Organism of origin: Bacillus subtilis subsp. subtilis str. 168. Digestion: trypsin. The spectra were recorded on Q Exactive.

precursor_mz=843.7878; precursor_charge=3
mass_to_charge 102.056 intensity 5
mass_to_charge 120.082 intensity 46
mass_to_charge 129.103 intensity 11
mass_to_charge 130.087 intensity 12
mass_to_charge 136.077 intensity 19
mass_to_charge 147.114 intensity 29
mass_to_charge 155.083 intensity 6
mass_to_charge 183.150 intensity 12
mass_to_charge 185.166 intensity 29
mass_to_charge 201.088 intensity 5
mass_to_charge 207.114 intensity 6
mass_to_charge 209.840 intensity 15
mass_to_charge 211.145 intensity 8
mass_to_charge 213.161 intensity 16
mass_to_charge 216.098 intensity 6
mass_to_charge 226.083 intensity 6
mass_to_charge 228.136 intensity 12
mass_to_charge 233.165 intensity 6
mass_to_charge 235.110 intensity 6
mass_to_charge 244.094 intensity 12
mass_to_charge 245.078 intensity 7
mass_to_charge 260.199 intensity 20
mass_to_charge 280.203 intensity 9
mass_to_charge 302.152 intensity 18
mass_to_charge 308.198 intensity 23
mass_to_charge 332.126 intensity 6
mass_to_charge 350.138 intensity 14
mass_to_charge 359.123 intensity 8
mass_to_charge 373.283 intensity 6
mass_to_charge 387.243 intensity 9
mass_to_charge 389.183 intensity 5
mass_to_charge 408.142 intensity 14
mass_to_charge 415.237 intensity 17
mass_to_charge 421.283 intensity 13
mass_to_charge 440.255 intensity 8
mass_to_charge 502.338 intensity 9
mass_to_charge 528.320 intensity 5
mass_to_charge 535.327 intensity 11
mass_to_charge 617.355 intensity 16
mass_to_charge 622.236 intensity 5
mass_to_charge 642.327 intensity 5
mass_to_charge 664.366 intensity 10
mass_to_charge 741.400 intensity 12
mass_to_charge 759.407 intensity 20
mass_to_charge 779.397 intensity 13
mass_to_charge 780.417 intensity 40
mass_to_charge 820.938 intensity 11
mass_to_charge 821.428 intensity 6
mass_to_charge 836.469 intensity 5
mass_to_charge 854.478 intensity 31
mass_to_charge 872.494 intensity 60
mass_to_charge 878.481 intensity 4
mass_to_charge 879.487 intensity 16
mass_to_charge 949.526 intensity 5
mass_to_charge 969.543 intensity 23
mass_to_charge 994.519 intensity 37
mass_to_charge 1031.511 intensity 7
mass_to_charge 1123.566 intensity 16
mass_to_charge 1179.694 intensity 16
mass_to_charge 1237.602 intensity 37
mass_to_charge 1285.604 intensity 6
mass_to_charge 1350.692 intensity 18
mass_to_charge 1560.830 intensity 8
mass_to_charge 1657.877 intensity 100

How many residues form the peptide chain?
It contains 23 residues.

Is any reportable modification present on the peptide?
None to report.

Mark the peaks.
102.06 = Imm-E; 120.08 = Imm-F; 129.10 = y1-H2O; 130.09 = y1-NH3; 136.08 = Imm-Y; 147.11 = y1; 155.08 = int(PG); 183.15 = int(IP-CO); 185.17 = a2; 211.15 = int(IP); 213.16 = b2; 216.10 = int(NE-CO); 226.08 = int(NE-H2O); 228.14 = int(LN); 244.09 = int(NE); 245.08 = int(ED); 260.20 = y2; 302.15 = int(PGF); 308.20 = int(IPP); 359.12 = int(NED); 373.28 = y3; 389.18 = int(SPGF); 408.14 = int(YDE); 415.24 = int(PGFI); 421.28 = int(IPPI); 440.26 = b5-H2O; 535.33 = int(PPILN); 617.36 = y5; 664.37 = int(PPILNE); 741.40 = b8-H2O; 759.41 = b8; 780.42 = y6; 820.94 = y14-NH3(2+); 854.48 = b9-H2O; 872.49 = b9; 879.49 = y7; 969.54 = b10; 994.52 = y8; 1123.57 = y9; 1179.69 = b12; 1237.60 = y10; 1350.69 = y11; 1560.83 = y13; 1657.88 = y14

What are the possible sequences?
LVGTSPGFIPPILNEDVYDEIIK
Assignment confidence: near certain

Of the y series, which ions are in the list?
y1, y2, y3, y5, y6, y7, y8, y9, y10, y11, y13 and y14.